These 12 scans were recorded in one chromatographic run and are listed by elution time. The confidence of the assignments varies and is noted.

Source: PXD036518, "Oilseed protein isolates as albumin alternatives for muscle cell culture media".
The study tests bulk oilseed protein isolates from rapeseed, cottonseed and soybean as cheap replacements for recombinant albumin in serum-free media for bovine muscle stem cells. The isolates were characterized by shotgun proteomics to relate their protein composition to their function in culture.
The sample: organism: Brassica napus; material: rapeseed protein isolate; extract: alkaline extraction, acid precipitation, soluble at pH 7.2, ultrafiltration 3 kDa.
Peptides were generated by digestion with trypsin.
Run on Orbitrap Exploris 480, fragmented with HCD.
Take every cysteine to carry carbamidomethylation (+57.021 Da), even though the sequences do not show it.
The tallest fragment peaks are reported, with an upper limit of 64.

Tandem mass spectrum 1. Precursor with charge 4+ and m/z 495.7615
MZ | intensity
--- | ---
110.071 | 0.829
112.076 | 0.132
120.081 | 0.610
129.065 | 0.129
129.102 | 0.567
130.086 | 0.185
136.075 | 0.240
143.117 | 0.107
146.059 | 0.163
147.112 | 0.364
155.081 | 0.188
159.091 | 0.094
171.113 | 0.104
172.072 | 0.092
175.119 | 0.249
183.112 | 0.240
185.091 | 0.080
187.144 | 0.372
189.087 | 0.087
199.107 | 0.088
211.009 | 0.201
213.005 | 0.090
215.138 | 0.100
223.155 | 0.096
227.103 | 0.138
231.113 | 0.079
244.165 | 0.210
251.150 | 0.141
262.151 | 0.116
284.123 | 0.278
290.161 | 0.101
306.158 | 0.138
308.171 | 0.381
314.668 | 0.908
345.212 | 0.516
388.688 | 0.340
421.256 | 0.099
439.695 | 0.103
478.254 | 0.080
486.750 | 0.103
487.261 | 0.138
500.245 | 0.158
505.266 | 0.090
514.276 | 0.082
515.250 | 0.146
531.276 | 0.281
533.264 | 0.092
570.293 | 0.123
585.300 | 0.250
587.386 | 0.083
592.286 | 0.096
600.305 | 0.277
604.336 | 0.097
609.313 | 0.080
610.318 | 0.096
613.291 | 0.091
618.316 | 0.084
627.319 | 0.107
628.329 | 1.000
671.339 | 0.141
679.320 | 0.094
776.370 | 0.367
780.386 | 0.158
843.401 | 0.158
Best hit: AVHLSTK[Hex]AGPEVPGEPTK
How sure: uncertain, 55%
Peak assignments: imm H (110.07); int(AG) (129.07); y1-H2O (129.10); y1-NH3 (130.09); a2 (143.12); y1 (147.11); int(GP) (155.08); b2 (171.11); int(ST) (189.09); int(PT) (199.11); int(HL-CO) (223.16); int(PE) (227.10); int(HL) (251.15); int(GPE) (284.12); b3-H2O (290.16); y6-NH3++ (306.16); b3 (308.17); y6++ (314.67); y3 (345.21); b4 (421.26); b9-H2O++ (505.27); b9++ (514.28); y5 (531.28); y6-H2O (610.32); b11-H2O++ (618.32); b11++ (627.32); y6 (628.33); y14++ (780.39)

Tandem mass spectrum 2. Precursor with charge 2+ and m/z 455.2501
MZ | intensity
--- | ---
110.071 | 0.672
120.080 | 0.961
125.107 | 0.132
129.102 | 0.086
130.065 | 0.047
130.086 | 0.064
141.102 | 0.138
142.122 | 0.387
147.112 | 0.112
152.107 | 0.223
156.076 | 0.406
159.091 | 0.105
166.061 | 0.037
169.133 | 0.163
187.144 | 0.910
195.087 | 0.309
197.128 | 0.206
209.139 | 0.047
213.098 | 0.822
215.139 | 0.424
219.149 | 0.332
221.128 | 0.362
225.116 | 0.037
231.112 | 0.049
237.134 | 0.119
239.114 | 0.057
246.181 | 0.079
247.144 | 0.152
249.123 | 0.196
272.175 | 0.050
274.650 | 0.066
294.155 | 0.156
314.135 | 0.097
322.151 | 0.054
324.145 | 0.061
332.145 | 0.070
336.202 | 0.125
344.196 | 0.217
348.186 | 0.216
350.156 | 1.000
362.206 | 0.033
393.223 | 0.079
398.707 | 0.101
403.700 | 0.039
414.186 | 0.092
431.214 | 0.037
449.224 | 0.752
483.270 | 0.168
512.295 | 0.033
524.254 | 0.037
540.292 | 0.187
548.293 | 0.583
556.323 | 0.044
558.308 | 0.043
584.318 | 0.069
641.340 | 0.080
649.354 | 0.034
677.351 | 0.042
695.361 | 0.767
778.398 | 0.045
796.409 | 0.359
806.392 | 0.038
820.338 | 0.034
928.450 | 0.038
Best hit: LTFVVHGH
How sure: secure, 99%
Peak assignments: imm H (110.07); imm F (120.08); y1 (156.08); a2 (187.14); y2-H2O (195.09); b2-H2O (197.13); int(VH-CO) (209.14); y2 (213.10); b2 (215.14); int(FV-CO) (219.15); int(TF-CO) (221.13); y4++ (225.12); int(TF-H2O) (231.11); int(VH) (237.13); int(FV) (247.14); int(TF) (249.12); y5++ (274.65); int(VHG) (294.16); y3-H2O (332.15); int(VVH) (336.20); b3-H2O (344.20); y6++ (348.19); y3 (350.16); b3 (362.21); int(VVHG) (393.22); y7++ (398.71); y4-H2O (431.21); y4 (449.22); int(FVVH) (483.27); y5 (548.29); y6 (695.36); y7-H2O (778.40); y7 (796.41)

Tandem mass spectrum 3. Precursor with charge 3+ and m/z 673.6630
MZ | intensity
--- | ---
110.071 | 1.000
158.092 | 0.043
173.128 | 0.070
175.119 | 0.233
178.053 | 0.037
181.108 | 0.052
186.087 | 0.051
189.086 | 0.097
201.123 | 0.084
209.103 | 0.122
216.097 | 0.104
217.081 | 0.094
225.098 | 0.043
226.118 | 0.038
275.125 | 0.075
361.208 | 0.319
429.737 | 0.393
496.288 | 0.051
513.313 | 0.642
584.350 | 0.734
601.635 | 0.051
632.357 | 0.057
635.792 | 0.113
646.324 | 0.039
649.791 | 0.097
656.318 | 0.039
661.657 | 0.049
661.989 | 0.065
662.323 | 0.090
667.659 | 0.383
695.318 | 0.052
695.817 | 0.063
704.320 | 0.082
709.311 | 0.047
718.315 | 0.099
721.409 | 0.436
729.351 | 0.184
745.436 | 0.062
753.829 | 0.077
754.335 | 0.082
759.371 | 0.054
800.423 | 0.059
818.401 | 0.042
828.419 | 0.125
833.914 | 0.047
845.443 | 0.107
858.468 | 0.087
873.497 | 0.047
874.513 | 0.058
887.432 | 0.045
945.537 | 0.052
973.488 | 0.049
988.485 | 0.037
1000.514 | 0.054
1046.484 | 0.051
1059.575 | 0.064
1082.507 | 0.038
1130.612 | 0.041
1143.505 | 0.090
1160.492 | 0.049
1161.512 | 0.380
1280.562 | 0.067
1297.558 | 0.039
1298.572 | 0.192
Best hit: SEGGRIEVW[Dioxidation]DHHAPQLR
How sure: probable, 90%
Peak assignments: imm H (110.07); y1-NH3 (158.09); y1 (175.12); int(HA-CO) (181.11); a2 (189.09); int(HA) (209.10); b2 (217.08); int(PQ) (226.12); int(HH) (275.13); y6++ (361.21); y7++ (429.74); y4-NH3 (496.29); y4 (513.31); y5 (584.35); y15+++ (601.64); b11++ (649.79); p-H2O+++ (667.66); b12-H2O++ (709.31); b12++ (718.32); y6 (721.41); b7 (729.35); a8 (800.42); b8 (828.42); y7 (858.47); y8 (973.49); b9 (1046.48); b10-H2O (1143.51); b10 (1161.51); b11-H2O (1280.56); b11 (1298.57)

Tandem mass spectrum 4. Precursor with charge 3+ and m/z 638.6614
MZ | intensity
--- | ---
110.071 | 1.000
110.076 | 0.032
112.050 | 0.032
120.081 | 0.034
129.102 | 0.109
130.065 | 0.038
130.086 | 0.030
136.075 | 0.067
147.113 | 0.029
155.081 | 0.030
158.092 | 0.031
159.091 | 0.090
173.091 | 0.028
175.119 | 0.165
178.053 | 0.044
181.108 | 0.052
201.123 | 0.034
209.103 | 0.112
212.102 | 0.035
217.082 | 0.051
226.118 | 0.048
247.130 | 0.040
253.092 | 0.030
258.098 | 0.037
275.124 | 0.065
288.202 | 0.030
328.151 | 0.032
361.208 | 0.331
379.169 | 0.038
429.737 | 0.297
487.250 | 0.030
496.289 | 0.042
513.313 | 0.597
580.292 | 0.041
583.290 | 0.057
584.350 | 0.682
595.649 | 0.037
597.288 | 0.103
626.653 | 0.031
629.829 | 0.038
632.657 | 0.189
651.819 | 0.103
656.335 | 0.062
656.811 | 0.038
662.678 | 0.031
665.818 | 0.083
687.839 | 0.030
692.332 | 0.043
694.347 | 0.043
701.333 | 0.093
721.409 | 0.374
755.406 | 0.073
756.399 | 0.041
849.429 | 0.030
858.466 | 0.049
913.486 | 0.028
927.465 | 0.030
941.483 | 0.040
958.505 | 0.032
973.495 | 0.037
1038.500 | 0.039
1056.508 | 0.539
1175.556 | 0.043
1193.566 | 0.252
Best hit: EAGRIEVWDHHAPQLR
How sure: secure, 99%
Peak assignments: imm H (110.07); y1-NH3 (158.09); imm W (159.09); a2 (173.09); y1 (175.12); int(HA-CO) (181.11); int(HA) (209.10); int(PQ) (226.12); int(HH-CO) (247.13); int(DH) (253.09); int(HH) (275.12); y2 (288.20); y6++ (361.21); y7++ (429.74); y8++ (487.25); y4-NH3 (496.29); y4 (513.31); y9++ (580.29); y5 (584.35); y15+++ (595.65); b10++ (597.29); y10++ (629.83); p-H2O+++ (632.66); b6 (656.34); b11-H2O++ (656.81); b11++ (665.82); b12-H2O++ (692.33); y11++ (694.35); b12++ (701.33); y6 (721.41); b7 (755.41); y7 (858.47); a8 (913.49); b8 (941.48); y8 (973.50); b9-H2O (1038.50); b9 (1056.51); b10-H2O (1175.56); b10 (1193.57)

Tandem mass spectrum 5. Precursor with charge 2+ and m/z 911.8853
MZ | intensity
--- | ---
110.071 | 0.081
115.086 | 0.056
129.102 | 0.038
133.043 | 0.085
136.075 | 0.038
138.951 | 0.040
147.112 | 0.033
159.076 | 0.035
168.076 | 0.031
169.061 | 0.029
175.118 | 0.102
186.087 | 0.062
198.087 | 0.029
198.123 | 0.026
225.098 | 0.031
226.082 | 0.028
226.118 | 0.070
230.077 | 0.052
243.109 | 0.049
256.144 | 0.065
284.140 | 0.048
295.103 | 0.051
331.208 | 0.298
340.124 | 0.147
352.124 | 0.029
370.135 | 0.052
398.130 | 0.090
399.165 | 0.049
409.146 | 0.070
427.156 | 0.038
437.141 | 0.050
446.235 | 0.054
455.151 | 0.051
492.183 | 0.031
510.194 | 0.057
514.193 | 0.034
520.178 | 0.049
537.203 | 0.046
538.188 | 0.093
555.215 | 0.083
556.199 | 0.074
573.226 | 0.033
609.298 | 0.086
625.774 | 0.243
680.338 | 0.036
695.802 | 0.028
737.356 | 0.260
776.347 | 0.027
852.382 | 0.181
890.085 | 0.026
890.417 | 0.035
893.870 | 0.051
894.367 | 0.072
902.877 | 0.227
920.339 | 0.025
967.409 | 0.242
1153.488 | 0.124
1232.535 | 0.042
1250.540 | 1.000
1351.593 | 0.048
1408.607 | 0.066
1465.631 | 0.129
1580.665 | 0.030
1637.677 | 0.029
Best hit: QGGN[Deamidated]GGTPWDDGAYDGVR
How sure: secure, 99%
Peak assignments: imm Y (136.08); int(GT) (159.08); b2-H2O (168.08); b2-NH3 (169.06); y1 (175.12); b2 (186.09); b3-H2O (225.10); b3-NH3 (226.08); int(GGN[Deamidated]) (230.08); b3 (243.11); int(PW-CO) (256.14); int(PW) (284.14); y3 (331.21); b4-H2O (340.12); b5-NH3 (398.13); int(PWD) (399.17); y4 (446.24); b6-NH3 (455.15); int(PWDD) (514.19); b7-H2O (555.22); b7-NH3 (556.20); b7 (573.23); y5 (609.30); y11++ (625.77); y6 (680.34); y13-H2O++ (695.80); y7 (737.36); y8 (852.38); p-H2O++ (902.88); y9 (967.41); y10 (1153.49); y11-H2O (1232.54); y11 (1250.54); y12 (1351.59); y13 (1408.61); y14 (1465.63); y15 (1580.67); y16 (1637.68)

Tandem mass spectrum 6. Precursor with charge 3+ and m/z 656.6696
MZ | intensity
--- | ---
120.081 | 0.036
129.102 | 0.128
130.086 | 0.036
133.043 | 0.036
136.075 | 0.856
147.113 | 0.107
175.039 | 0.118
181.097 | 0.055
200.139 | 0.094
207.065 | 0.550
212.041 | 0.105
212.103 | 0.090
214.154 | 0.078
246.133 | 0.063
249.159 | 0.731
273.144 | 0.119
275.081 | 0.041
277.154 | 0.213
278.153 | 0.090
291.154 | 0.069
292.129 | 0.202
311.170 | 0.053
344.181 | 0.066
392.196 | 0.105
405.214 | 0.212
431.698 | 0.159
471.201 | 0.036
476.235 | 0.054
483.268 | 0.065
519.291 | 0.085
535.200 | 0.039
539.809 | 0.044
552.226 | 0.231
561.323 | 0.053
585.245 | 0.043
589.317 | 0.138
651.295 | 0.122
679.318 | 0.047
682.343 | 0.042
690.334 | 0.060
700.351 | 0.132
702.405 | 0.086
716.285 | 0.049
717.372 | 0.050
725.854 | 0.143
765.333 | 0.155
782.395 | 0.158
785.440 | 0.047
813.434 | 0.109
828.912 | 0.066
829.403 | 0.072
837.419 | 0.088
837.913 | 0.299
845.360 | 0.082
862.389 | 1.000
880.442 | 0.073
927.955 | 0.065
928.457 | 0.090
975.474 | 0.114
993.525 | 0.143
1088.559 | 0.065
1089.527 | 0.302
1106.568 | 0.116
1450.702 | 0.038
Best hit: IYQIAK[Hex]NLPNVCNMK
How sure: favoured, 80%
Peak assignments: y1-H2O (129.10); y1-NH3 (130.09); imm C(cam) (133.04); imm Y (136.08); y1 (147.11); int(PN) (212.10); a2 (249.16); int(CN) (275.08); b2 (277.15); y2 (278.15); int(YQ) (292.13); int(PNV) (311.17); y3 (392.20); b3 (405.21); y7++ (431.70); int(PNVC) (471.20); int(AK[Hex]N) (476.24); y4-NH3 (535.20); y4 (552.23); int(PNVCN) (585.25); int(IAK[Hex]N) (589.32); y5 (651.30); y10++ (690.33); int(PNVCNM) (716.29); y11++ (725.85); y6 (765.33); y12++ (782.40); b13-NH3++ (837.42); y13-NH3++ (837.91); y7-NH3 (845.36); y7 (862.39); y14++ (927.96); y14++ isotope (928.46); y8 (975.47); b7 (993.53); y11 (1450.70)

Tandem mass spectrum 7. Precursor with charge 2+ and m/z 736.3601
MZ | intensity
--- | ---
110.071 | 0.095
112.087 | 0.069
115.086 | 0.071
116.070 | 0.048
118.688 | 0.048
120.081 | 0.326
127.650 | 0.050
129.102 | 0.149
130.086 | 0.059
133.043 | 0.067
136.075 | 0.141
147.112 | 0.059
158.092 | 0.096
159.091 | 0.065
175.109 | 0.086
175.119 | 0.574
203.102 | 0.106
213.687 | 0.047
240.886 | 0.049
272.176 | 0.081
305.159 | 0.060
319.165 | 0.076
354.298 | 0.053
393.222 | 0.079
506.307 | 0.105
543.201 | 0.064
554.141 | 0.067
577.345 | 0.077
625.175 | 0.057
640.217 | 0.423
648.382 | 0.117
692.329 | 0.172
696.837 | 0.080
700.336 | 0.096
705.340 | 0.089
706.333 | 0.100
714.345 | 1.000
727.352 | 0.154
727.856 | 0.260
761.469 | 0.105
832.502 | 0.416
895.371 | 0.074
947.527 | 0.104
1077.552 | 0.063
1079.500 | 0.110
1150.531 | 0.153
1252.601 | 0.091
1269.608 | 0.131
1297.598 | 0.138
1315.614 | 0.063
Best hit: TTGNEDAIAALAFR with a sodium ion in place of a proton (+21.982 Da) (unlocalised)
How sure: probable, 90%
Peak assignments: imm R-NH3 (112.09); imm F (120.08); y1-NH3 (158.09); a2 (175.11); y1 (175.12); b2 (203.10); y2-NH3 (305.16); y3 (393.22); y4 (506.31); y5 (577.35); b6 (640.22); y6 (648.38); p-H2O++ (727.35); p-H2O++ isotope (727.86); y7 (761.47); y8 (832.50); b9 (895.37); y9 (947.53); b11 (1079.50); b12 (1150.53); y12-NH3 (1252.60); y12 (1269.61); b13 (1297.60)

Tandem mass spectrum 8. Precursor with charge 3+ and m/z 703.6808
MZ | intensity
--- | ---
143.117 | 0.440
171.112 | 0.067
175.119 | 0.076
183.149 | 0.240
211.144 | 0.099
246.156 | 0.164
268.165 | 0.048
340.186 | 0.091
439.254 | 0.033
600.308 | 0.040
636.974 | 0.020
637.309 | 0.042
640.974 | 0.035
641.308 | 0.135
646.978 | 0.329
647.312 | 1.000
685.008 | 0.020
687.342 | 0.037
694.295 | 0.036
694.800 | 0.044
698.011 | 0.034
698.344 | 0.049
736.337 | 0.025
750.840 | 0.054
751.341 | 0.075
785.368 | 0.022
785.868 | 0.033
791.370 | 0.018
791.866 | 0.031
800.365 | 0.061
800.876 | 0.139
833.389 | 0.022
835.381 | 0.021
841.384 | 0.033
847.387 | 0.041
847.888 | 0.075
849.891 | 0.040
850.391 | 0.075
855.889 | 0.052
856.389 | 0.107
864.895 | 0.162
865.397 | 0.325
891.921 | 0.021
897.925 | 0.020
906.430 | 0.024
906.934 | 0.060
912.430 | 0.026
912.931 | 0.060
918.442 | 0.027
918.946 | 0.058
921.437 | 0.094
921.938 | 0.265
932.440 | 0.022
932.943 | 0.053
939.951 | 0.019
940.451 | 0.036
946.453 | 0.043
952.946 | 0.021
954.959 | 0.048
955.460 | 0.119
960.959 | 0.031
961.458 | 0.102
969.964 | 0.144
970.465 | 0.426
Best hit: unassigned

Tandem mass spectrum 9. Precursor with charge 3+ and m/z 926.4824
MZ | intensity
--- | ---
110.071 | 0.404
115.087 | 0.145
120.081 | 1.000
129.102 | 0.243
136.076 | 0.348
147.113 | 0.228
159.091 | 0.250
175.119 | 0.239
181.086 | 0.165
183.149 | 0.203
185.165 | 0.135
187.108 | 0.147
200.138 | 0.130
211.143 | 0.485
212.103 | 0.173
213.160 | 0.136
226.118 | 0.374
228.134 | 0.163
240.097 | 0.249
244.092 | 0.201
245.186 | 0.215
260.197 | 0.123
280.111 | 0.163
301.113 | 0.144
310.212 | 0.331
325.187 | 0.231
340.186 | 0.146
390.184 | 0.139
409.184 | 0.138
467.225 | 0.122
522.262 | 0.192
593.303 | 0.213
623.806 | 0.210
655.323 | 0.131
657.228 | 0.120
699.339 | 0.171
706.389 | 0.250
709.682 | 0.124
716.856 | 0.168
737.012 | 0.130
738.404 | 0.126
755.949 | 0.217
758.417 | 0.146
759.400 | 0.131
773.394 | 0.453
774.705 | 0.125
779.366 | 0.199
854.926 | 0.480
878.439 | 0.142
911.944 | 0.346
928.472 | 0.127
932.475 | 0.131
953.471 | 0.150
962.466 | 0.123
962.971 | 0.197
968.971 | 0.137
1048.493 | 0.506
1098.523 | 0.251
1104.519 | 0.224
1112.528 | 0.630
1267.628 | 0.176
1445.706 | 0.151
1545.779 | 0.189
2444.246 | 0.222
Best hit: HGDVIAITAGSSHWIYNTGDQPLVII
How sure: secure, 99%
Peak assignments: imm H (110.07); imm Y (136.08); imm W (159.09); y2 (245.19); int(GDQ) (301.11); int(PLV) (310.21); b4 (409.18); b5 (522.26); b6 (593.30); b13++ (623.81); b7 (706.39); b14++ (716.86); b15++ (773.39); b16++ (854.93); b17++ (911.94); b18-H2O++ (953.47); b18++ (962.47); b18++ isotope (962.97); b20++ (1048.49); b21++ (1112.53); b15 (1545.78)

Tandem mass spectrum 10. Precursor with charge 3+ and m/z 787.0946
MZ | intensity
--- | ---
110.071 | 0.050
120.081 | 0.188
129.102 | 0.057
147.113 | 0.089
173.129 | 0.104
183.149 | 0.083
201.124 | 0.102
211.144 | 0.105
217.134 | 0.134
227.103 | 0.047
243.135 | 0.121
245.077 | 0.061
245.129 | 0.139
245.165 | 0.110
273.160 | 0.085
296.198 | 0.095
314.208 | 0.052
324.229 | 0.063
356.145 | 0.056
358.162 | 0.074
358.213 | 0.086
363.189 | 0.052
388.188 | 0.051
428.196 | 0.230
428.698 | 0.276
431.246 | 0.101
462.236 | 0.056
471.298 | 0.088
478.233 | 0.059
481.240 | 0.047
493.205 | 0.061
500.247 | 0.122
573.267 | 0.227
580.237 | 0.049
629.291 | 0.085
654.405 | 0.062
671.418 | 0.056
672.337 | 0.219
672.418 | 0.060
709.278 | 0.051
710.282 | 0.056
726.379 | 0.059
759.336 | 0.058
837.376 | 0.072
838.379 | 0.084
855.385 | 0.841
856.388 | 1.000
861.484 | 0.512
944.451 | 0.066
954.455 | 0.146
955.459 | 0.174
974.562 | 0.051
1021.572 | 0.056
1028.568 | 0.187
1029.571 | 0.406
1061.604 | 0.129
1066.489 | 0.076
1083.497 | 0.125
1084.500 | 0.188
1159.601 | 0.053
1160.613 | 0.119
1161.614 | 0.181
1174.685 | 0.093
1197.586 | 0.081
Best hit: [Delta:H(2)C(2)]-VFDGQVSQGQLLSIPQGFSVVK
How sure: probable, 85%
Peak assignments: imm F (120.08); y1-H2O (129.10); y1 (147.11); y3++ (173.13); a2 (245.17); b2 (273.16); int(LLS-H2O) (296.20); int(LLS) (314.21); b3 (388.19); y8++ (431.25); b5 (573.27); b6 (672.34); y8 (861.48); b9 (944.45); y9 (974.56); y10 (1061.60); y11 (1174.69)

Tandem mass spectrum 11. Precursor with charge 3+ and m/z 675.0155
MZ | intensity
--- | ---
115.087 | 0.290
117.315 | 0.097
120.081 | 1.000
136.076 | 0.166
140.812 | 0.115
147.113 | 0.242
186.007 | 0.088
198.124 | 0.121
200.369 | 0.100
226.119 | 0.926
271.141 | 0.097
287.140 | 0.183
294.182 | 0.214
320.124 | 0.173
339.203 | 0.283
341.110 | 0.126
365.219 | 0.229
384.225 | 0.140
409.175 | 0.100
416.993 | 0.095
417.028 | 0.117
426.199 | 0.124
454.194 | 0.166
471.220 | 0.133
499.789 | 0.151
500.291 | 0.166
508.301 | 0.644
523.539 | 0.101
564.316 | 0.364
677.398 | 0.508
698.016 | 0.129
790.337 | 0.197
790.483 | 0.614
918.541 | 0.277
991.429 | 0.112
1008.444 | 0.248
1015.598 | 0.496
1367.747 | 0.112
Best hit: QN[Deamidated]NIFN[Deamidated]GFAPQILAQAFK
How sure: uncertain, 60%
Other possibilities: QNN[Deamidated]IFN[Deamidated]GFAPQILAQAFK, uncertain, 40%
Too few site-determining ions to place the modification firmly.
Peak assignments, assuming the first: imm F (120.08); y1 (147.11); int(PQ-CO) (198.12); int(PQ) (226.12); int(AQA) (271.14); y2 (294.18); int(FN[Deamidated]G) (320.12); y6++ (339.20); b3-NH3 (341.11); y3 (365.22); int(LAQA) (384.23); b4-NH3 (454.19); b4 (471.22); y9-NH3++ (499.79); y9-NH3++ isotope (500.29); y9++ (508.30); y5 (564.32); y6 (677.40); b7 (790.34); y7 (790.48); y8 (918.54); b9 (1008.44); y9 (1015.60)

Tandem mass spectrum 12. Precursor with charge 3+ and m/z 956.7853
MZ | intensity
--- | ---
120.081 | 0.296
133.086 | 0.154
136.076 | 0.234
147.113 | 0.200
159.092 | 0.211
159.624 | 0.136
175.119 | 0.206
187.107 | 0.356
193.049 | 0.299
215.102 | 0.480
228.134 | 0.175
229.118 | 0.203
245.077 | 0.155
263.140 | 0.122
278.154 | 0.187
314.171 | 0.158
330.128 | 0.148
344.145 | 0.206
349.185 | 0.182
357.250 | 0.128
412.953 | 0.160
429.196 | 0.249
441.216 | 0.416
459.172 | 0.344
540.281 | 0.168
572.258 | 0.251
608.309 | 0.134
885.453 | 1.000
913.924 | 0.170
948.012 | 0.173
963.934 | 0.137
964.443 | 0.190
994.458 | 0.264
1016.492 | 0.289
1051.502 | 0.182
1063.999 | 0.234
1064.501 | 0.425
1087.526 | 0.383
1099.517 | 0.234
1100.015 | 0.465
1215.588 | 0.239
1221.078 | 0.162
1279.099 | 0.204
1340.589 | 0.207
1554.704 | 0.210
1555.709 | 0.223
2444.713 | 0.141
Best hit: VDVDELATVAQEFDVQAMPTFVYMK with a sodium ion in place of a proton (+21.982 Da); the site is not settled
How sure: probable, 90%
Peak assignments: imm F (120.08); imm Y (136.08); y1 (147.11); a2 (187.11); b2 (215.10); int(VQ) (228.13); int(DE) (245.08); int(VY) (263.14); y2 (278.15); b3 (314.17); int(DVD) (330.13); int(VDE) (344.15); b4 (429.20); y3 (441.22); int(DVDE) (459.17); y4 (540.28); int(PTFVY) (608.31); y7 (885.45); y16++ (963.93); y16++ isotope (964.44); y8 (1016.49); y18++ (1064.00); y18++ isotope (1064.50); y9 (1087.53); y19++ (1099.52); y19++ isotope (1100.02); y10 (1215.59); b14 (1554.70); b14 isotope (1555.71)